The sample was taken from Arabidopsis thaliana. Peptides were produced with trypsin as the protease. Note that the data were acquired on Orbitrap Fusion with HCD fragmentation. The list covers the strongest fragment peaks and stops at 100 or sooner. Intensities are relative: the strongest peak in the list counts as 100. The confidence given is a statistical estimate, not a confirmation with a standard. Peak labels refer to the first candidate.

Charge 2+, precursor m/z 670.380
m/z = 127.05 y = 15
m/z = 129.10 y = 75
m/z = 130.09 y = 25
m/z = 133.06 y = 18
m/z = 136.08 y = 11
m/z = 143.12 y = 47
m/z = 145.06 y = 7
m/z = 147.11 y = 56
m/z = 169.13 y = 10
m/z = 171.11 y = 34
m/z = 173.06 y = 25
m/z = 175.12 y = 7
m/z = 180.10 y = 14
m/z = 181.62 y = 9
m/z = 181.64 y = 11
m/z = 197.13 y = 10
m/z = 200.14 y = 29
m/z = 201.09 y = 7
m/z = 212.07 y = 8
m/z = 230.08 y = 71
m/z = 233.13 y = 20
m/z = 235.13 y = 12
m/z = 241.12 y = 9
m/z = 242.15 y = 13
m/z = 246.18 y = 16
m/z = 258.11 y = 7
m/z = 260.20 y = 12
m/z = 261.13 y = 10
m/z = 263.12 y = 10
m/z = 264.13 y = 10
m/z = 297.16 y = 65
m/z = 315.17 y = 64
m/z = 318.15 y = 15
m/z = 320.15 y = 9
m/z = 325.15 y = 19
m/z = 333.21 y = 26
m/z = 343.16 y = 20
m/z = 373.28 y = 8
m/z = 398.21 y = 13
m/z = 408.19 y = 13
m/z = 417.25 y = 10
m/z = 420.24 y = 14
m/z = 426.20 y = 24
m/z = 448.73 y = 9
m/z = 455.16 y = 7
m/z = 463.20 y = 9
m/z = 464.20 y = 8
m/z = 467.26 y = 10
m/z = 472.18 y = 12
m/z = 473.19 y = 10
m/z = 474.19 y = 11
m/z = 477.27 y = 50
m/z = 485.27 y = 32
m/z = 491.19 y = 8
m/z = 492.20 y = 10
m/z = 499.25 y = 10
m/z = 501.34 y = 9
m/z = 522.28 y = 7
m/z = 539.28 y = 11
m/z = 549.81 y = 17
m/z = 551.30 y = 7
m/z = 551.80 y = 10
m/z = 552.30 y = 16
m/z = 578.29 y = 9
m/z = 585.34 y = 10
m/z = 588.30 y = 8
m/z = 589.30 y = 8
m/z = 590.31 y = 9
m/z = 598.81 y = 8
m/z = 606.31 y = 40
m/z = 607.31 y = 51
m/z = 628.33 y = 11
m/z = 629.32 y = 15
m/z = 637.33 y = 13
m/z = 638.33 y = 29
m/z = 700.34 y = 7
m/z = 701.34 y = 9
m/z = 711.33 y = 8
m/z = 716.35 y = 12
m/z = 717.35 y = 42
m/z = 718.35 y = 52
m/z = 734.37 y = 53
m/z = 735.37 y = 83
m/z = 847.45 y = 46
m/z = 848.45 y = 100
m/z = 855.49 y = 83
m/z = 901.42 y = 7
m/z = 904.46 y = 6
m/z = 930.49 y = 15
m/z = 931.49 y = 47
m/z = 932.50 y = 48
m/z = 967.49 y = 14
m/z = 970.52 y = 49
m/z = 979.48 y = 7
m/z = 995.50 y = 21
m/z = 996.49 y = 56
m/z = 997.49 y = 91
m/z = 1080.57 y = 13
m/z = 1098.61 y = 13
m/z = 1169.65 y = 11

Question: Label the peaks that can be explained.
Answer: 147.11 y1 +K, 260.20 y2 +L, 373.28 y3 +L, 501.34 y5 +GA, 855.49 y8 +PEQ, 970.52 y9 +D, 1098.61 y10 +K, 549.81 y10²⁺, 1169.65 y11 +A, 585.34 y11²⁺, 171.11 b2 +GL, 242.15 b3 +A, 485.27 b5 +KD, 448.73 b9²⁺, 967.49 b10 +A, 1080.57 b11 +L, 129.10 y1-H2O, 130.09 y1-NH3, 467.26 b5-H2O, 143.12 a2, 315.17 internal AKD

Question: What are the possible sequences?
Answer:
* GLAKDPEQGALLK (firm)

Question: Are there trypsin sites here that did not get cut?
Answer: Number missed: 1, directly after K4.

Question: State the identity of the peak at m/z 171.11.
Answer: The signal at m/z 171.11 corresponds to b2, namely the first 2 residues (GL), charge 1+.

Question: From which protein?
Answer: Chlorophyll a-b binding protein CP26, chloroplastic (LHCB5, Q9XF89), residues 210 to 222; number of other genes with the same peptide: 2.

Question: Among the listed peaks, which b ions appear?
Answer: b2, b3, b5, b9, b10 and b11.